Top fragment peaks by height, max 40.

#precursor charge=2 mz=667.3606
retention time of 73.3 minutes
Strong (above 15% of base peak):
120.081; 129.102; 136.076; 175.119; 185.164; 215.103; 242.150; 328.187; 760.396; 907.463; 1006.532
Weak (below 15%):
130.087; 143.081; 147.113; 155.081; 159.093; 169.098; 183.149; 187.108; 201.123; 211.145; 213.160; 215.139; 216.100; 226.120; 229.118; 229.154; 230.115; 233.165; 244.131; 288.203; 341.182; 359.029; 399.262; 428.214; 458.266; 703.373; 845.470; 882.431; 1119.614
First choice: VDLVFGSQAELR
Assignment confidence: secure, 99%
Modified residues: none
Molecular formula: C59H96N16O19
Calculated mass: 1332.7038 Da
Explained intensity: 60%
Cleavages seen: 7 of 11
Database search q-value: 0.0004
Fragment annotation: y1 at 175.119; y2 at 288.203; y6 at 703.373; y7 at 760.396; y8 at 907.463; y9 at 1006.532; y10 at 1119.614; b2 at 215.103; b3 at 328.187; a2 at 187.108; int(LV-CO) at 185.164; int(DL-CO) at 201.123; int(LV) at 213.160; int(SQ) at 216.100; int(DL) at 229.118; imm(F) at 120.081

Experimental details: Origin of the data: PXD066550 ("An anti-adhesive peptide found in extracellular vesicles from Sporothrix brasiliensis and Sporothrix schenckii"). The material is from Sporothrix sp. Enzymatic digestion was performed using trypsin. Recorded with HCD fragmentation (instrument: Orbitrap Exploris 480).